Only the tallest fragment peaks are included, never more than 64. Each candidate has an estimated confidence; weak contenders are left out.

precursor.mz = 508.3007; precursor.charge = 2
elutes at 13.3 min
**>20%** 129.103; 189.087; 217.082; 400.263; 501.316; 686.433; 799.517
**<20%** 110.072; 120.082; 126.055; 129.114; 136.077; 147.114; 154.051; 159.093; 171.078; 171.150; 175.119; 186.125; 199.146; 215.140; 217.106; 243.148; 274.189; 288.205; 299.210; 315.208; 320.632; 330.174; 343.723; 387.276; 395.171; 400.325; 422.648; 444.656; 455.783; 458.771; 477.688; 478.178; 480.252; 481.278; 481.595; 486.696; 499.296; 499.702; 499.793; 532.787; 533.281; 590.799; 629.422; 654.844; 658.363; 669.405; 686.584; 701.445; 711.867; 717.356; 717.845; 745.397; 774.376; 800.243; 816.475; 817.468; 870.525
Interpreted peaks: y1 +R at 175.119, y2 +V at 274.189, y3 +L at 387.276, y4 +N at 501.316, y5++ +K at 315.208, y6 +G at 686.433, y6++ at 343.723, y7 +I at 799.517, y7++ at 400.263, b2 +SE at 217.082, y6-NH3 at 669.405, y8-H2O++ at 455.783, a2 at 189.087, prec-H2O++ at 499.296, prec-NH3++ at 499.793, int GK at 186.125, int KN at 243.148, int IGK at 299.210, Imm-R at 129.114
Suggested sequence: SEIGKNLVR 99%
Elemental formula: C43H78N14O14
Precursor error: +4.6 ppm

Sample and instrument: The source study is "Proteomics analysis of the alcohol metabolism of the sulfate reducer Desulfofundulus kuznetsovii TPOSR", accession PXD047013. Derived from Desulfofundulus sp. TPOSR. Sample details: strain: TPOSR (DSM 110707); genome: GCF_011393055.1; material: cells; treatment: lactate (20 mM) as electron donor; time: mid-exponential phase. The enzyme used for digestion was trypsin. Tandem mass spectra were obtained on Orbitrap Exploris 480 by means of HCD fragmentation.